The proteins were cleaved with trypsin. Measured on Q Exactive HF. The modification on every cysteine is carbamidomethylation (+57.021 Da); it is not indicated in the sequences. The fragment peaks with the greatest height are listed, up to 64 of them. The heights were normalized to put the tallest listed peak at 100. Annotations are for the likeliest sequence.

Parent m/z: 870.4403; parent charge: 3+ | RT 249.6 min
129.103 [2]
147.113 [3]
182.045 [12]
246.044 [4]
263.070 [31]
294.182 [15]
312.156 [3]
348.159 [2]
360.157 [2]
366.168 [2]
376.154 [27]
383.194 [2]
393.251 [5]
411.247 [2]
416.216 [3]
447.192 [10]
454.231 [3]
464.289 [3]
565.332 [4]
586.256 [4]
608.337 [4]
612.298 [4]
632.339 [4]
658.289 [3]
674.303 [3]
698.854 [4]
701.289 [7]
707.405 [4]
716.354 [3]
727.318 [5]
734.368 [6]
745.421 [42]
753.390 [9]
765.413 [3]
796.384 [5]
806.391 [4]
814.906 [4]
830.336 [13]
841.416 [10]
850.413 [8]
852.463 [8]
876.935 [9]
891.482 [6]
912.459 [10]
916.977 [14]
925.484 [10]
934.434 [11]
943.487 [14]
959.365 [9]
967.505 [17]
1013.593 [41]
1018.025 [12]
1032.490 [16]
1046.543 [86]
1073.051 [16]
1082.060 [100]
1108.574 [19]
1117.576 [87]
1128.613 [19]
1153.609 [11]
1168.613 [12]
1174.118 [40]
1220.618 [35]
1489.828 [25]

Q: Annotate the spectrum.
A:
mz,ion
147.11,y1
294.18,y2
393.25,y3
464.29,y4
565.33,y5
753.39,y7
1220.62,y11
1489.83,y13
745.42,y13²⁺
852.46,y15²⁺
916.98,y16²⁺
967.51,y17²⁺
1018.03,y18²⁺
1046.54,y19²⁺
1082.06,y20²⁺
1117.58,y21²⁺
1174.12,y22²⁺
263.07,b2
376.15,b3
447.19,b4
129.10,y1-H2O
1073.05,y20-H2O²⁺
1108.57,y21-H2O²⁺
312.16,b3-CH4SO
383.19,b4-CH4SO
454.23,b5-CH4SO
612.30,b7-CH4SO
658.29,b7-H2O
348.16,a3

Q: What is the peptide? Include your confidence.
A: DM[+15.9949]LAAGTTEVDLRPIQEGMTAVFK [high, 99%]